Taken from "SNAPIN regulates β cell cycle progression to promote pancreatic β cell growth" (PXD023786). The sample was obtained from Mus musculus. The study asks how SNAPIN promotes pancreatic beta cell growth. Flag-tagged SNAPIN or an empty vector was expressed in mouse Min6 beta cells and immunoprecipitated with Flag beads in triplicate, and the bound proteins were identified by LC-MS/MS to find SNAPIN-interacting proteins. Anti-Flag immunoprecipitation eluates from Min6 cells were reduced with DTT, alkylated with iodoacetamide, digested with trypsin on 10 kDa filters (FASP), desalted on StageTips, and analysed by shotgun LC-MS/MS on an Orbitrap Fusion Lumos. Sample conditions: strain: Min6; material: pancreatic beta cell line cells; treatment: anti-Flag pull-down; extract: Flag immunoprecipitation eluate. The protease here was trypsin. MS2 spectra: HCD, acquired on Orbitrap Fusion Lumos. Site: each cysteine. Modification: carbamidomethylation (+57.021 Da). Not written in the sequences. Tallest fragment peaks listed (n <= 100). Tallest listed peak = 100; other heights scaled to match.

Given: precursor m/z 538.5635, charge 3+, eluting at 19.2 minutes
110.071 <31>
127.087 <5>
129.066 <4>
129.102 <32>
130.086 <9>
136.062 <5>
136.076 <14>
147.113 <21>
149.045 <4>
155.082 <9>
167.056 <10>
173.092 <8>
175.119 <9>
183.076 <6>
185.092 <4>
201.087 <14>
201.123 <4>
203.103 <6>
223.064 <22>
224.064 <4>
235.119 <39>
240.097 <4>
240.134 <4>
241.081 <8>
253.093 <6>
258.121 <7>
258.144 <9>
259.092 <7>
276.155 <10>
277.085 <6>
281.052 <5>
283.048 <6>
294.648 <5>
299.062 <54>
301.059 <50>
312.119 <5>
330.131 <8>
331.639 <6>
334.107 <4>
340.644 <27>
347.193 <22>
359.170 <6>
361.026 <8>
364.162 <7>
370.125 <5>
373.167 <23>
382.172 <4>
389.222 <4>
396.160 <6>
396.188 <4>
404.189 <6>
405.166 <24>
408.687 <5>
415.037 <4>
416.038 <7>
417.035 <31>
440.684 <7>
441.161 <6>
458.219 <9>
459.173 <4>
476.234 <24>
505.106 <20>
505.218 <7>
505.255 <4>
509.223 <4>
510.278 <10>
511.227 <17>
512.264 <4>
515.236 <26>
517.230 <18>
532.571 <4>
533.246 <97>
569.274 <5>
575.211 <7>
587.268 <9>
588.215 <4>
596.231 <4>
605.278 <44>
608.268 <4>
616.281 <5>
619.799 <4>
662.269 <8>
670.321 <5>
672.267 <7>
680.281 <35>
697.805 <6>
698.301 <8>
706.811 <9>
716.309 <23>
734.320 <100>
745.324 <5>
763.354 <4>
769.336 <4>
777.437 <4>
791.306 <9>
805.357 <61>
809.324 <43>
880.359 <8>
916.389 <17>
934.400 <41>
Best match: HPGPSGM(+15.99)EAEEEAEK (confident)
PTMs: oxidation on M7 | Molecular formula: C65H100N18O28S | Bond coverage: 9 of 14 | Precursor neutral mass: 1612.669 Da
Ion assignments: 110.07 imm. H, 127.09 int PG-CO, 129.10 y1-H2O, 130.09 y1-NH3, 147.11 y1, 155.08 int PG, 173.09 int EA-CO, 183.08 int EA-H2O, 185.09 int PS, 201.09 int EA, 235.12 b2, 241.08 int EE-H2O, 258.12 b6-H2O(2+), 258.14 y2-H2O, 259.09 int EE, 276.16 y2, 277.09 int M(+15.99)E, 312.12 int EAE-H2O, 330.13 int EAE, 331.64 b7-H2O(2+), 334.11 int GM(+15.99)E, 340.64 b7(2+), 347.19 y3, 396.16 b8-H2O(2+), 396.19 int PGPSG, 405.17 b8(2+), 440.68 b9(2+), 458.22 b5-H2O, 459.17 int EAEE, 505.26 a6, 515.24 b6-H2O, 517.23 p-CH4SO(3+), 533.25 b6, 587.27 y5-H2O, 605.28 y5, 616.28 b7-CH4SO, 662.27 b7-H2O, 680.28 b7, 716.31 y6-H2O, 734.32 y6, 745.32 b8-CH4SO, 791.31 b8-H2O, 805.36 y7, 809.32 b8, 880.36 b9, 916.39 y8-H2O, 934.40 y8